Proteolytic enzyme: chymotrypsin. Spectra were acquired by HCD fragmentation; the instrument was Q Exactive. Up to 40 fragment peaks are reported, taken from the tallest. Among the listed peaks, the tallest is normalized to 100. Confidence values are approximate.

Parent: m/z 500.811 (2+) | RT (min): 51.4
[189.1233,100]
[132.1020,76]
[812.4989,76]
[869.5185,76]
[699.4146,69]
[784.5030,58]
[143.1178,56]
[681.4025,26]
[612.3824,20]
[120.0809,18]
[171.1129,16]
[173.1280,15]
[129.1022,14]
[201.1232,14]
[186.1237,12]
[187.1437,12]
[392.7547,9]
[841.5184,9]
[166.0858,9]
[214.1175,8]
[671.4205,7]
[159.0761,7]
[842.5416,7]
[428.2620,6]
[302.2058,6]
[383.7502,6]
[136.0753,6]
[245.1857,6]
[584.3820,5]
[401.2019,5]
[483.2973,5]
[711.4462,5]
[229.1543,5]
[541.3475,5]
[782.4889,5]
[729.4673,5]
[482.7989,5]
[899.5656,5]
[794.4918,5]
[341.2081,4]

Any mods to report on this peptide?
No, nothing to report.

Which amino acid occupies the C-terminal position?
L/I, that is, leucine or isoleucine.

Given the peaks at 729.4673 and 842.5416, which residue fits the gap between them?
The gap amounts to 113.0743; the matching residue is leucine or isoleucine (L/I) at residue mass 113.0841.

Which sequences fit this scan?
TGLRLASLGL (0.99)

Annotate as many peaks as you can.
132.10 = y1; 159.08 = b2; 171.11 = y2-H2O; 173.13 = internal SL-CO; 189.12 = y2; 201.12 = internal SL; 302.21 = y3; 341.21 = b7-H2O^2; 428.26 = b4; 541.35 = b5; 612.38 = b6; 671.42 = a7; 681.40 = b7-H2O; 699.41 = b7; 711.45 = y7-H2O; 729.47 = y7; 784.50 = a8; 794.49 = b8-H2O; 812.50 = b8; 842.54 = y8; 869.52 = b9; 899.57 = y9